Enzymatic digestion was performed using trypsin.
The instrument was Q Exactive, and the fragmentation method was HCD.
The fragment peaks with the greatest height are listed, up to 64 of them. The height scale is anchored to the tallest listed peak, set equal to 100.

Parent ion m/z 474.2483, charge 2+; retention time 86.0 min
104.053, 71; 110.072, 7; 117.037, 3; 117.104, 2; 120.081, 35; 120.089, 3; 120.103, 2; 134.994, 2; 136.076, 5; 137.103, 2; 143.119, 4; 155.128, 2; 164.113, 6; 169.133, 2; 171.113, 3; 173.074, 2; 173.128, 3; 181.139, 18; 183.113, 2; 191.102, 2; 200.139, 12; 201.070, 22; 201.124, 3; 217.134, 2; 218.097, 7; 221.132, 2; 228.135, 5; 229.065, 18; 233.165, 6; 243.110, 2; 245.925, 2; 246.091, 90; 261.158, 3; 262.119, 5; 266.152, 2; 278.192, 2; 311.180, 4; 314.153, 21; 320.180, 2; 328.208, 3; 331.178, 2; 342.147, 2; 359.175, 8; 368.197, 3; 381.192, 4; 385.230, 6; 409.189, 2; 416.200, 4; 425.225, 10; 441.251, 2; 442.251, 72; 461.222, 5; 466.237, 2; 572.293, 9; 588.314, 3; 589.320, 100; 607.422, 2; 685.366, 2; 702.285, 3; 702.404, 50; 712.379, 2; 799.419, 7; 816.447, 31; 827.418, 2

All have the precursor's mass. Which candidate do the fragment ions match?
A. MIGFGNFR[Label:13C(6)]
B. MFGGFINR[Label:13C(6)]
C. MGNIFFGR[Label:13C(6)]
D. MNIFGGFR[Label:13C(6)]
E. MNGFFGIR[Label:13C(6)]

D; MNIFGGFR[Label:13C(6)].

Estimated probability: 99%
Annotation: 181.139 is y1+, 328.208 is y2+, 385.230 is y3+, 442.251 is y4+, 589.320 is y5+, 702.404 is y6+, 816.447 is y7+, 246.091 is b2+, 359.175 is b3+, 164.113 is y1-NH3+, 311.180 is y2-NH3+, 425.225 is y4-NH3+, 572.293 is y5-NH3+, 799.419 is y7-NH3+, 229.065 is b2-NH3+, 342.147 is b3-NH3+, 218.097 is a2+, 331.178 is a3+, 200.139 is NI-CO internal, 228.135 is NI internal, 233.165 is IF-CO internal, 261.158 is IF internal, 262.119 is FGG internal, 409.189 is FGGF internal, 104.053 is M immonium, 120.081 is F immonium